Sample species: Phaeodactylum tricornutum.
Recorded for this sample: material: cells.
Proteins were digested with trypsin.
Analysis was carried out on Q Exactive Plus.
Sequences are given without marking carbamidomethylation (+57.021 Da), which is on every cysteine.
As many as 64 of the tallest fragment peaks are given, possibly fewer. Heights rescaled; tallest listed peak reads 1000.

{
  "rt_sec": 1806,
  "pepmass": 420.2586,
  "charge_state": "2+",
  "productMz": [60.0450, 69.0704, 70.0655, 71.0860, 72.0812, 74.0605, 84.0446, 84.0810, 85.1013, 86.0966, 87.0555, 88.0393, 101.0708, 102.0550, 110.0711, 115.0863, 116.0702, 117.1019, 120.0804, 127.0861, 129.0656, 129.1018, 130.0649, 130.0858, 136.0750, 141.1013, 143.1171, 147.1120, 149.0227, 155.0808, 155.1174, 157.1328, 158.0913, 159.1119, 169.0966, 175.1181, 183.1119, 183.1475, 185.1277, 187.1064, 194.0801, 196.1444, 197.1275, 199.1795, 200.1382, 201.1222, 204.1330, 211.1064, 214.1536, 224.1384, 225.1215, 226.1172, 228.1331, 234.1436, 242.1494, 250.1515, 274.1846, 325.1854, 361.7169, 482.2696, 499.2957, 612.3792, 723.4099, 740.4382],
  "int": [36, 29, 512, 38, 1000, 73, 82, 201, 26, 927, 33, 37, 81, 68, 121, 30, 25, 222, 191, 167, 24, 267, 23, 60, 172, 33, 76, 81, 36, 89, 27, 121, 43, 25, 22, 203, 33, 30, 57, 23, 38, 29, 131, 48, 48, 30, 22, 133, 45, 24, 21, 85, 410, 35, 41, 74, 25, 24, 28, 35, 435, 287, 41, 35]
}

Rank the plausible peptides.
VQLPQVR (98%)

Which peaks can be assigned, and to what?
70.0655  imm P
72.0812  imm V
84.0446  imm Q-NH3
86.0966  imm L/I
101.0708  imm Q
158.0913  y1-NH3
175.1181  y1
200.1382  a2
211.1064  b2-NH3
214.1536  int. QL-CO
226.1172  int. PQ
228.1331  b2
242.1494  int. QL
250.1515  y4²⁺
274.1846  y2
325.1854  int. PQV
482.2696  y4-NH3
499.2957  y4
612.3792  y5
723.4099  y6-NH3
740.4382  y6

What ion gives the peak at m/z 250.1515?
m/z 250.1515 represents y4²⁺, namely the last 4 residues (PQVR), charge 2+.

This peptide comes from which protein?
Single-stranded DNA-binding protein (ycf41, A0A6B9XN38), residues 33 to 39.

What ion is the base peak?
m/z 72.0812 is assigned as imm V, that is, the immonium ion of valine.

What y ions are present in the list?
y1, y2, y4, y5 and y6.